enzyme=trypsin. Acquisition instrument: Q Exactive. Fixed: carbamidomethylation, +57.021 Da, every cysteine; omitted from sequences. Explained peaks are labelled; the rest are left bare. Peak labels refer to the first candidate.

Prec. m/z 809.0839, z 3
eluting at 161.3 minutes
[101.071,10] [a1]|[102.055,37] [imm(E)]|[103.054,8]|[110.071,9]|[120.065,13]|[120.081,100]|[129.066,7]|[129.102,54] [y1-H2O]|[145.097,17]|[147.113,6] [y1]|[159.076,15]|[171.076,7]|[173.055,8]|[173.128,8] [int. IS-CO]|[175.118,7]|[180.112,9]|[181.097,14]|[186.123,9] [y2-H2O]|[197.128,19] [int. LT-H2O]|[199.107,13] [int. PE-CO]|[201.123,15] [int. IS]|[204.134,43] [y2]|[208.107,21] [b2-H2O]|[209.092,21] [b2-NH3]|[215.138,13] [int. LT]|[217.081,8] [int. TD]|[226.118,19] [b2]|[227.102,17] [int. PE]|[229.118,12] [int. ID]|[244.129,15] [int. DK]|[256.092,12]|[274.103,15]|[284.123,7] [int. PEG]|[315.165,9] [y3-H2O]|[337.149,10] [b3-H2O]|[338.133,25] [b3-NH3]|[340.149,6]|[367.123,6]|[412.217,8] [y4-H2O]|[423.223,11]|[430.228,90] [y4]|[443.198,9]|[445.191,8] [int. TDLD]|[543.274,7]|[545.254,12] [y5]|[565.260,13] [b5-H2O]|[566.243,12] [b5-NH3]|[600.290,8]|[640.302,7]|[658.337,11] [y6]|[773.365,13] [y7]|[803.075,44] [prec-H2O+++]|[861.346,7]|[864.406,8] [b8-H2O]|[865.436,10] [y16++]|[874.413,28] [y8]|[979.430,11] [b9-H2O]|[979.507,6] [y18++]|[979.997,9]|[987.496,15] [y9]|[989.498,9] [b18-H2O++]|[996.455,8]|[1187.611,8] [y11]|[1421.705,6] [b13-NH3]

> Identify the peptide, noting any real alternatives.
QPEIDLGEDKISLLTDLDPEGK
How sure: 0.99

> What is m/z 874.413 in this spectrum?
The identity of the m/z 874.413 peak is y8: the last 8 residues (TDLDPEGK), charge 1+.